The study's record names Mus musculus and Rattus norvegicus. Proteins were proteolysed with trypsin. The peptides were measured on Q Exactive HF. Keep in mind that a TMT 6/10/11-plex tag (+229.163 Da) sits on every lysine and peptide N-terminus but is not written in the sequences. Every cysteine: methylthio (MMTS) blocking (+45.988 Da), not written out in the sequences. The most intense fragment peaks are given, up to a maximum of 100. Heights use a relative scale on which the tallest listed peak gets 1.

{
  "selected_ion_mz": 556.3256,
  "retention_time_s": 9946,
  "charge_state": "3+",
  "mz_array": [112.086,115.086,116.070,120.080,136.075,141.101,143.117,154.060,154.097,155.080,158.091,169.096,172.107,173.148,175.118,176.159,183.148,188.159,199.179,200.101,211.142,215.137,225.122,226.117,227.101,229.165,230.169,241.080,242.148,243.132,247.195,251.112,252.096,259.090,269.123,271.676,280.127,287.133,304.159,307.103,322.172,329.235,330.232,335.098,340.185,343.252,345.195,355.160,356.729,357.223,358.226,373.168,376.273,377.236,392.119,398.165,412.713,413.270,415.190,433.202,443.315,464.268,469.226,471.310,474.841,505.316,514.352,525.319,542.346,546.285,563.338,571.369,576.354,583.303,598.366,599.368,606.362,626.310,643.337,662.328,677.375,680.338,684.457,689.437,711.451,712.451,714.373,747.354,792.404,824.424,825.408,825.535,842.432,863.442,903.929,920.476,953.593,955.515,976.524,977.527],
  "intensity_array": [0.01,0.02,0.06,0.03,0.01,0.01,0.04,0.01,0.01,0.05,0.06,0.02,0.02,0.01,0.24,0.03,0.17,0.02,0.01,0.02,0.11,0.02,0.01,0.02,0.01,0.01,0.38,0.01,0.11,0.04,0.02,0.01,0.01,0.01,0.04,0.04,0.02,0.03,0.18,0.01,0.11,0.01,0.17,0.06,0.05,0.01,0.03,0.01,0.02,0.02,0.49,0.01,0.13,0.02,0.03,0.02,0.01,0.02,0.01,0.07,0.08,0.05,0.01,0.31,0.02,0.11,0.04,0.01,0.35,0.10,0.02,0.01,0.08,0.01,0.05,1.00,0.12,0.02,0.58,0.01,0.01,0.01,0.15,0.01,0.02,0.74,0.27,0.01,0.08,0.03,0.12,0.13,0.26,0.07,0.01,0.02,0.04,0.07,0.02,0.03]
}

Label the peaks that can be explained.
b4+ 599.368
b5+ 712.451
y5+ 643.337
b1+ 358.226
intact tag 230.169
b3+ 542.346
b2+ 471.310
y6+ 714.373
y7+ 842.432
y1+ 175.118
y2+ 304.159
a1+ 330.232
int PL-CO 183.148
a5+ 684.457
b6+ 825.535
y7-NH3+ 825.408
int LQ 242.148
y5++ 322.172
int PL 211.142
y4+ 546.285
a2+ 443.315
y8+ 955.515
y3+ 433.202
y1-NH3+ 158.091
int PLE 340.185
a3+ 514.352
int LE 243.132
b7+ 953.593
y2-NH3+ 287.133
y7-H2O+ 824.424
int QA 200.101
int LE-CO 215.137
y5-NH3+ 626.310
int AP 169.096
int QA-CO 172.107
int AP-CO 141.101
a4+ 571.369
int LE-H2O 225.122
y7-H2O++ 412.713
int PLEE 469.226
immonium R-NH3 112.086
int EE-H2O 241.080
b3-NH3+ 525.319
y3-H2O+ 415.190
int EE 259.090

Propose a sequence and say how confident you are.
QLAGILQAPLEER 99%
Probably mixed in: FSVNDALLAQK/3 at m/z 555.33, with y1+ 376.273, b2+ 464.268, b3+ 563.338, b4+ 677.375, b5+ 792.404, b6+ 863.442, b7+ 976.524